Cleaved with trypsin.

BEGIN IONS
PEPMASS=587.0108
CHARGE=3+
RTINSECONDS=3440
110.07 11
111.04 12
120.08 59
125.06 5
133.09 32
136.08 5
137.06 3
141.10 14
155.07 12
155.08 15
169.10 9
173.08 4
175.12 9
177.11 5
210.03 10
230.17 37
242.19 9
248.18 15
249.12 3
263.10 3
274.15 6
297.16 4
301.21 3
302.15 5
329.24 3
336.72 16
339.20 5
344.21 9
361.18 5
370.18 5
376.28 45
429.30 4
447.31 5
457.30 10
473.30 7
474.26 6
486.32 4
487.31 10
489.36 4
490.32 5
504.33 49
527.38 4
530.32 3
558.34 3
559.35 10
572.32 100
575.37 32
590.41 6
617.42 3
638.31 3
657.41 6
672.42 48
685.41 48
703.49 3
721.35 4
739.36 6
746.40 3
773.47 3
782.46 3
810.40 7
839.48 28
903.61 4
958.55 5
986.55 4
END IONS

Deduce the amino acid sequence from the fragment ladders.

The precursor sits at m/z 587.0108 with charge 3+, so the neutral mass is 1758.011 Da.

Starting from water plus a proton (19.018), the y series reads from the C-terminus:
y1 376.28: +357.26 = K(+229.16)
y2 504.33: +128.05 = Q
y3 575.37: +71.04 = A
y4 672.42: +97.05 = P
y5 773.47: +101.05 = T
The last y ion falls 985.55 short of MH+, which corresponds to a gap that this step does not resolve

We read the b series from the N-terminus, starting from a proton (1.007):
b1 344.21: +343.20 = N with the terminal +229.16
b2 457.30: +113.09 = L/I
b3 572.32: +115.02 = D
b4 685.41: +113.09 = L/I
b5 782.46: +97.05 = P
b6 839.48: +57.02 = G
b7 986.55: +147.07 = F

The match is the peptide [+229.1629]-NLDLPGFTPAQK[+229.1629]. Its calculated mass is 1758.008 Da. The ladders do not distinguish L from I.

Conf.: very strong
Peaks accounted for:
mz,ion
572.32,b3
120.08,imm. F
504.33,y2
672.42,y4
685.41,b4
376.28,y1
230.17,cleaved tag
575.37,y3
839.48,b6
336.72,y4(2+)
155.08,internal PG
141.10,internal PA-28
457.30,b2
487.31,y2-17
169.10,internal PA
344.21,b1
657.41,a4
958.55,a7
302.15,internal PGF
986.55,b7
297.16,internal PAQ
429.30,a2
486.32,y2-18
773.47,y5
782.46,b5
558.34,y3-17
249.12,internal FT